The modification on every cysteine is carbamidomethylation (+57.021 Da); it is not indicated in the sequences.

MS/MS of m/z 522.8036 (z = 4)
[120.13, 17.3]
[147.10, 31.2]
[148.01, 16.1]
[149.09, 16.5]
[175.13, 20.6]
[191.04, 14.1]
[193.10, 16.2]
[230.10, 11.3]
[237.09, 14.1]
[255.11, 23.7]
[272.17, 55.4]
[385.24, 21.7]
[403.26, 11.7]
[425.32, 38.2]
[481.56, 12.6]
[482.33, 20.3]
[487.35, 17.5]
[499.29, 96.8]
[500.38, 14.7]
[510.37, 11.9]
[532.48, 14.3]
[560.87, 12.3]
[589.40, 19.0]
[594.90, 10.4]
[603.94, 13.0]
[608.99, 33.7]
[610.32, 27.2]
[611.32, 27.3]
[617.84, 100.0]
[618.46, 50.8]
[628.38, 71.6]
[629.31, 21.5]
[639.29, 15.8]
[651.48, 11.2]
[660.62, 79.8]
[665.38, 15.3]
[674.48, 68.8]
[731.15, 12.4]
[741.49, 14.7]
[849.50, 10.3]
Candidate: AGSIK[Methyl]GLAHITGGGLLENIPR
Est. probability: 0.65
Peak identities:
y1+ 175.13
y3++ 193.10
y2-NH3+ 255.11
y2+ 272.17
y3+ 385.24
b9++ 425.32
y4+ 499.29
y4+ M+1 500.38
b6-H2O+ 510.37
b11++ 532.48
b12++ 560.87
b13++ 589.40
b14-H2O++ 608.99
y5-H2O+ 610.32
y5-NH3+ or y12-H2O++ 611.32
b14++ 617.84
y5+ 628.38
y5+ M+1 629.31
b15-H2O++ 665.38
b15++ 674.48
b16++ 731.15
y6+ 741.49
b9+ 849.50

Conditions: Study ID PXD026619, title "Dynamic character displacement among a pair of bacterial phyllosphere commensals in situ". The study covers Rhizobium sp. Leaf68 and Sphingomonas sp. Leaf257. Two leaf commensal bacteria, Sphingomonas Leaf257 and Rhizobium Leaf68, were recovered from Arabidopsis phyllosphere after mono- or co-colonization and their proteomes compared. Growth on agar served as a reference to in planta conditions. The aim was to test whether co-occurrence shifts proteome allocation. Protease for the digest: trypsin. Setup: Orbitrap Fusion, HCD. Low-resolution MS/MS; allow 0.5 m/z on fragment masses.